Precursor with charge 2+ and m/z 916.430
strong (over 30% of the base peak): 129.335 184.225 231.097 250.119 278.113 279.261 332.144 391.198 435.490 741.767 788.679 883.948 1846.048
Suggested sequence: NYITTGM[Oxidation]DPAHIAVTPD [80%]
Annotation: {"231.10": "y(2)", "332.14": "y(3)", "278.11": "b(2)", "391.20": "b(3)", "250.12": "a(2)"}

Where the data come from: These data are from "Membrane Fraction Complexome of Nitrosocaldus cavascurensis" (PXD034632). The sample analysed here came from Candidatus Nitrosocaldus cavascurensis. Experimental condition: material: cell membrane fraction; medium: freshwater medium with 1 mM ammonium chloride and 1 mM pyruvate; setting: bioreactor batch culture at 68 °C, pH 7.0; extract: n-dodecyl-beta-D-maltoside solubilized membrane proteins, blue-native PAGE gel bands. The peptides result from digestion with trypsin. Spectra were acquired on Q Exactive HF. Fragment m/z values are singly charged equivalents where a charge could be assigned, and as recorded otherwise.